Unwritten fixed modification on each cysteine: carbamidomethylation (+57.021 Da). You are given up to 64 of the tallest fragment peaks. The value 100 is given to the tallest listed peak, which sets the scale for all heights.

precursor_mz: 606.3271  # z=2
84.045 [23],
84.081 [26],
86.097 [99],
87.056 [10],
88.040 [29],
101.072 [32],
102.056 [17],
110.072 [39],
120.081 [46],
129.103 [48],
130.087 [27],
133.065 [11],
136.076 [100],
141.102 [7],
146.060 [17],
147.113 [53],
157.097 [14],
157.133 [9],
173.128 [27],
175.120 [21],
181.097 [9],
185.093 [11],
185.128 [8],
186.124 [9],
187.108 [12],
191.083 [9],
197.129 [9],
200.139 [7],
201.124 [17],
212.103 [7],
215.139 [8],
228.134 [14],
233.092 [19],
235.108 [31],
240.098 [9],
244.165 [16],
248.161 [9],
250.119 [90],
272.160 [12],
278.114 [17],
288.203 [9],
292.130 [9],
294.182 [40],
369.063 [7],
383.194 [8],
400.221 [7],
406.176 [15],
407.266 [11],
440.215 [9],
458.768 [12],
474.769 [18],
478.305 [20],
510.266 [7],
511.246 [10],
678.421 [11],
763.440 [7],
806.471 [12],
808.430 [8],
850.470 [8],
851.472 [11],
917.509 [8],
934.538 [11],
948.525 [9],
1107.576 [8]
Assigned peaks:
| m/z | ion |
|---|---|
| 147.11 | y1 +K |
| 294.18 | y2 +F |
| 407.27 | y3 +I |
| 478.31 | y4 +A |
| 678.42 | y6 +TV |
| 934.54 | y8 +QQ |
| 278.11 | b2 +NY |
| 406.18 | b3 +Q |
| 129.10 | y1-H2O |
| 130.09 | y1-NH3 |
| 917.51 | y8-NH3 |
| 458.77 | y8-H2O++ |
| 87.06 | a1 |
| 250.12 | a2 |
| 157.13 | internal AI-CO |
| 173.13 | internal TV-CO |
| 185.13 | internal AI |
| 201.12 | internal TV |
| 272.16 | internal TVA |
| 292.13 | internal YQ |
| 400.22 | internal QTVA |
| 84.05 | immonium Q-NH3 |
| 84.08 | immonium K-NH3 |
| 86.10 | immonium L/I |
| 101.07 | immonium Q |
| 120.08 | immonium F |
| 136.08 | immonium Y |
Assignment: NYQQTVAIFK
Estimated confidence: very high
Error: +4.1 ppm; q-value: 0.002; Protein match: K Homology domain-containing protein (vgln-1, Q17832); Location: 564-573; Organism: Caenorhabditis elegans; Neutral mass: 1210.640 Da; Order not shown by the fragments: N1-Y2, T5-V6

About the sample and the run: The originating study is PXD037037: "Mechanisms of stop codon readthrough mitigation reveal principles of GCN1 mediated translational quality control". Organisms in this study: Caenorhabditis elegans and Homo sapiens. The proteins had been digested by trypsin. Run on Q Exactive HF, fragmented with HCD.